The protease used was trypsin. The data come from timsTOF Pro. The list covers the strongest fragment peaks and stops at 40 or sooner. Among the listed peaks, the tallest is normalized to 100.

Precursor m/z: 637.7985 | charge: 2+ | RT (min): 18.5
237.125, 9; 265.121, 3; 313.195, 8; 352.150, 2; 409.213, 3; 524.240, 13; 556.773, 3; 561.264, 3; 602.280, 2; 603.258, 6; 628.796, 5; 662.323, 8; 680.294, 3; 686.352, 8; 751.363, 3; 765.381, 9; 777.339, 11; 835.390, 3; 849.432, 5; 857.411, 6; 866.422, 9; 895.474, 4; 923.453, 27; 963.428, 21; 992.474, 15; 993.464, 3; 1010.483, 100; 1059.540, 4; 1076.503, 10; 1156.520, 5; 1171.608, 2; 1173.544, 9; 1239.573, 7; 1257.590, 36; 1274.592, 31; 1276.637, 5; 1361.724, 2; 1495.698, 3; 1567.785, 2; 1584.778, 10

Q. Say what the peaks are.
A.
- 409.21: y3 +FDK
- 524.24: y4 +D
- 765.38: y6 +QI
- 866.42: y7 +T
- 923.45: y8 +G
- 1010.48: y9 +S
- 1173.54: y10 +Y
- 265.12: b2 +TY
- 352.15: b3 +S
- 751.36: b7
- 992.47: y9-H2O
- 993.46: y9-NH3
- 1156.52: y10-NH3
- 237.13: a2
- 628.80: prec-H2O++
- 1274.59: prec

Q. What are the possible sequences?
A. TYSGTQIDFDK
Estimated confidence: 99%

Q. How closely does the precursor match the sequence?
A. Compared with the calculated m/z (637.7986), the error amounts to -0.2 ppm.